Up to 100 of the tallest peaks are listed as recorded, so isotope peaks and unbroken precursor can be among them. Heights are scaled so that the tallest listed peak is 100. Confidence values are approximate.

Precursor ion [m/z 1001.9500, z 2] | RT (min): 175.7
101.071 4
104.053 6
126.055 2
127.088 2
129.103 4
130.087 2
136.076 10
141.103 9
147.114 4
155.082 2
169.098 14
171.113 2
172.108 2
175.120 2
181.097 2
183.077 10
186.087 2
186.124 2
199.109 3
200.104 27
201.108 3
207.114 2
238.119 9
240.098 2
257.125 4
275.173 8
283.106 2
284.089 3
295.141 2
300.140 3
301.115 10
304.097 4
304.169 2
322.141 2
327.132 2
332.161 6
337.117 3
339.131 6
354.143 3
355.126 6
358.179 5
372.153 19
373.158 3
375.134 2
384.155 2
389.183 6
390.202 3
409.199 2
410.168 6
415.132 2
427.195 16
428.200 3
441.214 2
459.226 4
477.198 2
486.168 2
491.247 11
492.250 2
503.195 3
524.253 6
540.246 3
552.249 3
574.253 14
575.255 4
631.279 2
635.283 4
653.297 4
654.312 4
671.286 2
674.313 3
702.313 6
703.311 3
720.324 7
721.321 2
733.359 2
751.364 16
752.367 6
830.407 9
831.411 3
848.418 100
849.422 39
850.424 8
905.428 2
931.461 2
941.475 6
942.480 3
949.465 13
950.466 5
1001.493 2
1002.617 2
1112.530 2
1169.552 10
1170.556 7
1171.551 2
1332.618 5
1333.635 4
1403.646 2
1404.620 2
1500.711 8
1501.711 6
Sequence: AQGDMPAYGYTPPYTDGAK 0.99
Modified residues: none | Elemental formula: C89H127N21O30S | Theoretical neutral mass: 2001.8778 Da | Precursor error: +3.8 ppm | Explained intensity: 79% | Bond coverage: 16 of 18
Fragment ions: 147.114: y1 +K, 275.173: y3 +GA, 390.202: y4 +D, 491.247: y5 +T, 654.312: y6 +Y, 751.364: y7 +P, 848.418: y8 +P, 949.465: y9 +T, 1112.530: y10 +Y, 1169.552: y11 +G, 1332.618: y12 +Y, 1403.646: y13 +A, 1500.711: y14 +P, 200.104: b2 +AQ, 257.125: b3 +G, 372.153: b4 +D, 503.195: b5 +M, 671.286: b7 +PA, 129.103: y1-H2O, 130.087: y1-NH3, 733.359: y7-H2O, 830.407: y8-H2O, 931.461: y9-H2O, 183.077: b2-NH3, 240.098: b3-NH3, 354.143: b4-H2O, 355.126: b4-NH3, 486.168: b5-NH3, 172.108: a2, 141.103: int. PA-CO, 169.098: int. PA, 171.113: int. TP-CO, 181.097: int. TP-H2O, 186.087: int. QG, 199.109: int. TP, 300.140: int. MPA, 301.115: int. QGD, 304.097: int. GDM, 322.141: int. GYT, 332.161: int. PAY, 358.179: int. PPY, 384.155: int. YGY, 389.183: int. PAYG, 459.226: int. YTPP, 477.198: int. PYTD, 552.249: int. PAYGY, 574.253: int. PPYTD, 631.279: int. PPYTDG, 653.297: int. PAYGYT, 101.071: immonium Q, 104.053: immonium M, 136.076: immonium Y, 201.108: b2 13C, 373.158: b4 13C, 492.250: y5 13C, 575.255: int. PPYTD 13C, 752.367: y7 13C, 831.411: y8-H2O 13C, 849.422: y8 13C, 850.424: y8 13C2, 950.466: y9 13C, 1170.556: y11 13C, 1171.551: y11 13C2, 1501.711: y14 13C

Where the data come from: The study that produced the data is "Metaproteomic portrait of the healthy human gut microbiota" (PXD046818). Re-analysis of ten public label-free fecal metaproteomics datasets from healthy adults across several countries, aiming to define core and variable gut microbial functions and taxon contributions to metabolic pathways. Results are rank-based or averaged across datasets because preparation and analytical methods differ. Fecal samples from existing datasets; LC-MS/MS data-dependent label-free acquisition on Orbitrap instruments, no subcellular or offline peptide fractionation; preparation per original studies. The sample: organism: human gut metagenome; material: feces; clinical group: healthy. The digest was prepared with trypsin. Fragmentation was carried out by HCD, with orbitrap as the instrument.